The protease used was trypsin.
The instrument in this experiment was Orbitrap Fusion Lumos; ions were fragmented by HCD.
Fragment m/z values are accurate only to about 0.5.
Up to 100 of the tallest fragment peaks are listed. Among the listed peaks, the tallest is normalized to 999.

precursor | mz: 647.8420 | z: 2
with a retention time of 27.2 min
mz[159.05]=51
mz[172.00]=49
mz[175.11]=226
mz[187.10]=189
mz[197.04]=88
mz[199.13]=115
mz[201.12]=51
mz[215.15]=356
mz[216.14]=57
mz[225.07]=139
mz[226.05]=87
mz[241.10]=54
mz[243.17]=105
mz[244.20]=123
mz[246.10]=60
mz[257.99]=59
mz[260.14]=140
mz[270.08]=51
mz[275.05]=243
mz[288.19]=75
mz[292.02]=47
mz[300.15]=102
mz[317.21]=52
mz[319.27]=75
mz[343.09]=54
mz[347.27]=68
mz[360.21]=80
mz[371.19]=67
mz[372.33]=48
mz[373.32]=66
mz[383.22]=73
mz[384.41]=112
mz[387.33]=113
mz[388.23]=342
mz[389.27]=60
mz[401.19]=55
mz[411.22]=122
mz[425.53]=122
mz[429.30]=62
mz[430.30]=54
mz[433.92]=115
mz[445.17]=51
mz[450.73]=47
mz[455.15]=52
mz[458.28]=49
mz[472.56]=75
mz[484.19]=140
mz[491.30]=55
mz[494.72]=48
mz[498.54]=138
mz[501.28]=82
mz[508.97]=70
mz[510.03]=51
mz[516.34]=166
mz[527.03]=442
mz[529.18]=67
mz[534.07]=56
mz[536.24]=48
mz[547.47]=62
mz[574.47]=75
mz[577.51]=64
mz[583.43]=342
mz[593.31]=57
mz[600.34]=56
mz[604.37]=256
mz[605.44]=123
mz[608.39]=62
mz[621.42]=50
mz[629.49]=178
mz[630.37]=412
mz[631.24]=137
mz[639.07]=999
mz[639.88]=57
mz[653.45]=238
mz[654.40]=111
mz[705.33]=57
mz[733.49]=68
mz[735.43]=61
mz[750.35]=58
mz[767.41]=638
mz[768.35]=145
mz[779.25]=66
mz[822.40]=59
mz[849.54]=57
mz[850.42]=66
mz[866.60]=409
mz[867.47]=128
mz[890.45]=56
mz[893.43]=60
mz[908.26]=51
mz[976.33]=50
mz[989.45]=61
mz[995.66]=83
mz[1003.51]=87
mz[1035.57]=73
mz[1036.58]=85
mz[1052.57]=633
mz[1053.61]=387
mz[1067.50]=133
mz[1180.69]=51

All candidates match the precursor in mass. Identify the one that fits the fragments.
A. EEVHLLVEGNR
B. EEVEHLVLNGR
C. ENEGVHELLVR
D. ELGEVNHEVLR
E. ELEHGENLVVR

D fits best.

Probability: 99%
Labelled peaks: 639.07: prec-H2O++, 767.41: y6, 1052.57: y9, 527.03: y9++, 866.60: y7, 1053.61: y9 iso1, 215.15: a2, 583.43: y10++, 653.45: y5, 175.11: y1, 516.34: y4, 768.35: y6 iso1, 225.07: b2-H2O, 498.54: y8++, 867.47: y7 iso1, 411.22: b4-H2O, 433.92: y7++, 387.33: y3, 384.41: y6++, 654.40: y5 iso1, 243.17: b2, 300.15: b3, 995.66: y8, 288.19: y2, 1035.57: y9-NH3, 429.30: b4, 989.45: b9-H2O, 849.54: y7-NH3, 890.45: b8-H2O, 401.19: a4